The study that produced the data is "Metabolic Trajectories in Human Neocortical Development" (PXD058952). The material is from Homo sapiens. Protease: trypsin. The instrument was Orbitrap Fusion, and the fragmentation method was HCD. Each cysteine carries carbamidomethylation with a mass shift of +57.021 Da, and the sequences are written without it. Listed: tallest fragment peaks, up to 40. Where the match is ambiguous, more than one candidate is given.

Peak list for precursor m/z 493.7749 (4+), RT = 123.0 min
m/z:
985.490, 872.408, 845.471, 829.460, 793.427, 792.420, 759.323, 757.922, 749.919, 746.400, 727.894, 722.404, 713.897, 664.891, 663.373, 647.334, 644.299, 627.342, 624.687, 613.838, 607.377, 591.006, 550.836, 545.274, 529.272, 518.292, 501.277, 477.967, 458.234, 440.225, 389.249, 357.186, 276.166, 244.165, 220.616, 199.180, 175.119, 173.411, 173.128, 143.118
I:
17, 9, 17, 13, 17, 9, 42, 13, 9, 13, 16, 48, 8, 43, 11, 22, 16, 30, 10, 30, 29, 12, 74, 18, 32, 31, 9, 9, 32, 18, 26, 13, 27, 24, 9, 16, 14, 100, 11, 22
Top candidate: REATADDLIK[+14.0157]VVEELTR
Confidence: 90%
PTMs: methylation on K10
Chemical formula: C84H146N24O30
Calculated mass: 1971.0637 Da
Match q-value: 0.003
Protein: DNA damage-binding protein 1 (DDB1, Q16531)
Observed mass: 1971.070 Da
Residues the ladder does not order: R1-A3
Assigned peaks: 550.84 [y9(2+)]; 722.40 [y12(2+)]; 664.89 [y11(2+)]; 759.32 [b7]; 458.23 [b4]; 529.27 [b5]; 518.29 [y4]; 613.84 [b11(2+)]; 607.38 [y10(2+)]; 276.17 [y2]; 389.25 [y3]; 647.33 [y5]; 440.23 [b4-H2O]; 845.47 [y7]; 985.49 [b9]; 727.89 [b13(2+)]; 644.30 [b6]; 175.12 [y1]; 746.40 [y6]; 757.92 [y13(2+)]; 357.19 [b3]; 663.37 [b12(2+)]; 872.41 [b8]; 792.42 [b14(2+)]; 220.62 [b4-H2O(2+)]; 501.28 [a5]; 713.90 [y12-NH3(2+)]